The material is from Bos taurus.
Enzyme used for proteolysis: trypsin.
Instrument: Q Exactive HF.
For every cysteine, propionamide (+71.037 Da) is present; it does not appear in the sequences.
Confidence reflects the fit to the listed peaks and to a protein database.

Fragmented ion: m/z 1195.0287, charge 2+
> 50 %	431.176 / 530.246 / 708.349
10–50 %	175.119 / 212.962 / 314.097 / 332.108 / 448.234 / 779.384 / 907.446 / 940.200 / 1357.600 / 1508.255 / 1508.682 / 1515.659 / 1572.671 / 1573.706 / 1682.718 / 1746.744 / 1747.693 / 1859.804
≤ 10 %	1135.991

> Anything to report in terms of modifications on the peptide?
Yes, it has oxidation on M13.

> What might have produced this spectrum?
- DSEVVLCGGTESM(+15.99)SQAPYCVR - 99%

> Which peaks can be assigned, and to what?
mz,ion
175.119,y1
314.097,b3-H2O
332.108,b3
431.176,b4
448.234,y3
530.246,b5
708.349,y5
779.384,y6
907.446,y7
1357.600,y11
1508.682,y14-CH4SO
1515.659,y13
1572.671,y14
1682.718,y15-CH4SO
1746.744,y15
1859.804,y16

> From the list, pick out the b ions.
b3, b4 and b5.

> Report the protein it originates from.
3-ketoacyl-CoA thiolase, mitochondrial (ACAA2, Q3T0R7), residues 110 to 130.

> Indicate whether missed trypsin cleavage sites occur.
None present.

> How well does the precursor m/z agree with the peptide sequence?
The m/z should be 1195.0271 in theory, so the error is +1.4 ppm.